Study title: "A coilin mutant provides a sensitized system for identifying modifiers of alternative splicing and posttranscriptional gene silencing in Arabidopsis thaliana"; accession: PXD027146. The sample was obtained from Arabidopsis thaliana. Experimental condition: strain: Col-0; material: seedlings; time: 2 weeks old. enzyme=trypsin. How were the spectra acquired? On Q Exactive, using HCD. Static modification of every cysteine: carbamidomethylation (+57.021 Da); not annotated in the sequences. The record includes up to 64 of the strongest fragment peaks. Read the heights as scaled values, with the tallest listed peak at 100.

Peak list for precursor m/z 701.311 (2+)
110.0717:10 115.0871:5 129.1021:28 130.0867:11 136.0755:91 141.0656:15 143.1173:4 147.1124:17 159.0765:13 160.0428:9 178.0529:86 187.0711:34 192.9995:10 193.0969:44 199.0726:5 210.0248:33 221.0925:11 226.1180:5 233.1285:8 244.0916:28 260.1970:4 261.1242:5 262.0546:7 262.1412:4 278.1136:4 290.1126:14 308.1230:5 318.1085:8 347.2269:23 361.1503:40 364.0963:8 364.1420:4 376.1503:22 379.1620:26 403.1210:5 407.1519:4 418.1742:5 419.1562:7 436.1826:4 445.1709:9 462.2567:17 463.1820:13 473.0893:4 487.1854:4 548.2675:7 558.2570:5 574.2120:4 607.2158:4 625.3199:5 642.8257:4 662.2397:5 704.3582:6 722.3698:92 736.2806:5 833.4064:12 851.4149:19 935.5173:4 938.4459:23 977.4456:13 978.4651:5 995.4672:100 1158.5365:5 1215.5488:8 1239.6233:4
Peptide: AN(deam)GYGSEPYDSIK
Conf.: 98%
Also possible: none found
Modified residues: deamidation on N2
Formula: C61H88N14O24
Calculated mass: 1400.6096 Da
Intensity explained: 68%
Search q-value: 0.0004
Neutral mass: 1400.607 Da
Labelled peaks:
110.0717 10 unknown
115.0871 5 unknown
129.1021 28 y(1)-H2O
130.0867 11 y(1)-NH3
136.0755 91 Y immonium
141.0656 15 unknown
143.1173 4 unknown
147.1124 17 y(1)
159.0765 13 a(2)
160.0428 9 unknown
178.0529 86 unknown
187.0711 34 b(2)
192.9995 10 unknown
193.0969 44 GY-CO internal
199.0726 5 unknown
210.0248 33 unknown
221.0925 11 GY internal
226.1180 5 unknown
233.1285 8 PY-CO internal
244.0916 28 b(3)
260.1970 4 y(2)
261.1242 5 PY internal
262.0546 7 unknown
262.1412 4 unknown
278.1136 4 GYG internal
290.1126 14 YGS-H2O internal
308.1230 5 YGS internal
318.1085 8 unknown
347.2269 23 y(3)
361.1503 40 unknown
364.0963 8 unknown
364.1420 4 unknown
376.1503 22 PYD internal
379.1620 26 a(4)
403.1210 5 unknown
407.1519 4 b(4)
418.1742 5 unknown
419.1562 7 unknown
436.1826 4 unknown
445.1709 9 unknown
462.2567 17 y(4)
463.1820 13 PYDS internal
473.0893 4 unknown
487.1854 4 unknown
548.2675 7 unknown
558.2570 5 unknown
574.2120 4 unknown
607.2158 4 unknown
625.3199 5 y(5)
642.8257 4 unknown
662.2397 5 b(7)-H2O
704.3582 6 y(6)-H2O
722.3698 92 y(6)
736.2806 5 unknown
833.4064 12 y(7)-H2O
851.4149 19 y(7)
935.5173 4 unknown
938.4459 23 y(8)
977.4456 13 y(9)-H2O
978.4651 5 unknown
995.4672 100 y(9)
1158.5365 5 y(10)
1215.5488 8 y(11)
1239.6233 4 unknown